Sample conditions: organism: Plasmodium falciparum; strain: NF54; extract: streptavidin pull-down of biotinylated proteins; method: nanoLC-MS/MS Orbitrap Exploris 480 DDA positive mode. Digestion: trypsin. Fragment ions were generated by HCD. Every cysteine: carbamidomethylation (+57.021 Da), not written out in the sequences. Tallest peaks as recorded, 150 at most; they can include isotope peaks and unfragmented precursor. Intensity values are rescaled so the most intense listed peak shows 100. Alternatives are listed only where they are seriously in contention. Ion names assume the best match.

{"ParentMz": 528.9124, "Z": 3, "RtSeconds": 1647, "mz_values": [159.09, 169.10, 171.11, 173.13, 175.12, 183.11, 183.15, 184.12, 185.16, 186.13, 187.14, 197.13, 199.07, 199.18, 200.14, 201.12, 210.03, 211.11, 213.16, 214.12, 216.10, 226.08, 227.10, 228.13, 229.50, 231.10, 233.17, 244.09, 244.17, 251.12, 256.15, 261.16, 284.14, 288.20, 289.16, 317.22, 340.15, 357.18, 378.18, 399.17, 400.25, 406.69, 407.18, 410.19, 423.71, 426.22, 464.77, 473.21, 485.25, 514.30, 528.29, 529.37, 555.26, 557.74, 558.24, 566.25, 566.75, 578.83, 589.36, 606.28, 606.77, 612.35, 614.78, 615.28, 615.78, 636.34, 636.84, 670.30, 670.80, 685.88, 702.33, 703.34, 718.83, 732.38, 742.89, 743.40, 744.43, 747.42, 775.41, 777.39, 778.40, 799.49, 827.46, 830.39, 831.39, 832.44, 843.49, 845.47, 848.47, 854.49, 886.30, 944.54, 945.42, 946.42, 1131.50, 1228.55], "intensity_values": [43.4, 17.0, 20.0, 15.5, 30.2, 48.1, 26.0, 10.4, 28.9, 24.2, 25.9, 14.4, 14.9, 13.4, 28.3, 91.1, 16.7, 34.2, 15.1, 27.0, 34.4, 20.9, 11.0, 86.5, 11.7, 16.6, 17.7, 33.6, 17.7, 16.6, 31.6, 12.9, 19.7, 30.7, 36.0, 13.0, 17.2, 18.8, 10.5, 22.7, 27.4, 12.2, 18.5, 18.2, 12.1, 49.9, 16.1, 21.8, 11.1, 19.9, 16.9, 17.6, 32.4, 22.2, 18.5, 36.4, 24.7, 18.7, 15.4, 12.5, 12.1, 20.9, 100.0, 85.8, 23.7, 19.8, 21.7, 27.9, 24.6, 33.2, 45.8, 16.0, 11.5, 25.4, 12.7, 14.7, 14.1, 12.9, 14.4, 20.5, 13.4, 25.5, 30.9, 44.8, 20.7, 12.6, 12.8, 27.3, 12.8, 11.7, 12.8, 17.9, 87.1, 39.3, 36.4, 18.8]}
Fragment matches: immonium W (159.09), y1 (175.12), a2 (200.14), b2-NH3 (211.11), int. NE-CO (216.10), int. NE-H2O (226.08), int. EP (227.10), b2 (228.13), int. NE (244.09), int. PW-CO (256.15), int. PW (284.14), y2 (289.16), b3-NH3 (340.15), b3 (357.18), int. PWD (399.17), y6-H2O^2 (406.69), y6-NH3^2 (407.18), y9^3 (410.19), y3 (426.22), y7^2 (473.21), y4 (555.26), y8-NH3^2 (557.74), y8-NH3^2 iso1 (558.24), y8^2 (566.25), y8^2 iso1 (566.75), y9^2 (614.78), y9^2 iso1 (615.28), y9^2 iso2 (615.78), y10-H2O^2 (670.30), y10-H2O^2 iso1 (670.80), y5 (702.33), y5 iso1 (703.34), y6 (830.39), y7 (945.42), y7 iso1 (946.42), y8 (1131.50), y9 (1228.55)
Plausible peptides:
  LNEPWDQFEHNR [high]
Modifications: none | Elemental formula: C70H97N21O22 | Calculated monoisotopic mass: 1583.7117 Da | Precursor error: +2.3 ppm | Backbone bonds with an ion: 10 of 11 | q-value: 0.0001 | Order not fixed by the main ion series: L1-N2